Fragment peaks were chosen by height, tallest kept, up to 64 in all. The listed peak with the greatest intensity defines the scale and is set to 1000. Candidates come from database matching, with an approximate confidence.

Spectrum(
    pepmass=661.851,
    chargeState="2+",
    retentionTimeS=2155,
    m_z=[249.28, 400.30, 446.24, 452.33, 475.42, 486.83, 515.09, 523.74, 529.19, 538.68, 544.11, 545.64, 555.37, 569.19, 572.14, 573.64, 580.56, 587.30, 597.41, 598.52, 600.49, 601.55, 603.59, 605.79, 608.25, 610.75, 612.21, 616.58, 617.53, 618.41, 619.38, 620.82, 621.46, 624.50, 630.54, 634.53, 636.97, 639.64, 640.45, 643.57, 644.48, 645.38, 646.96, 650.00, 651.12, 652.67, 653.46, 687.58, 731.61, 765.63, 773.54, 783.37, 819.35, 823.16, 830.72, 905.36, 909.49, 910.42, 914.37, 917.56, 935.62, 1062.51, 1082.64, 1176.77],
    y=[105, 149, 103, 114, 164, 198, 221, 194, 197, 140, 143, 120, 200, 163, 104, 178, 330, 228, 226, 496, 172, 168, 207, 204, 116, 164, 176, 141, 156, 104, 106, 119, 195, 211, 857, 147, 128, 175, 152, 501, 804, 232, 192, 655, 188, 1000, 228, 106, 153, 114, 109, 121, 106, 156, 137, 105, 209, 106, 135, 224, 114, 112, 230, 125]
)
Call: YLESVKNNIDK 0.99
Modified residues: none
Formula: C58H95N15O20
Theoretical neutral mass: 1321.6878 Da
Explained intensity: 15%
Bond coverage: 4 of 10
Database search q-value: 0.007
Precursor neutral mass: 1321.687 Da
Order taken from the database: S4-D10
Annotated peaks: 917.56 = y8, 523.74 = y9++ +E, 580.56 = y10++ +L, 1176.77 = b10, 249.28 = a2, 652.67 = prec-H2O++

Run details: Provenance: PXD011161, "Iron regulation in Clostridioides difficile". The analysed material came from Clostridioides difficile 050-P50-2011. Sample details: material: cells (cytoplasmic proteome); genotype: wild type; treatment: low iron; dose: 0.2 µM iron; time: exponential growth phase; medium: Clostridium difficile minimal medium (CDMM). Proteins were digested with trypsin. Spectra were acquired by CID fragmentation; the instrument was LTQ Orbitrap Elite. Low-resolution MS/MS; allow 0.5 m/z on fragment masses.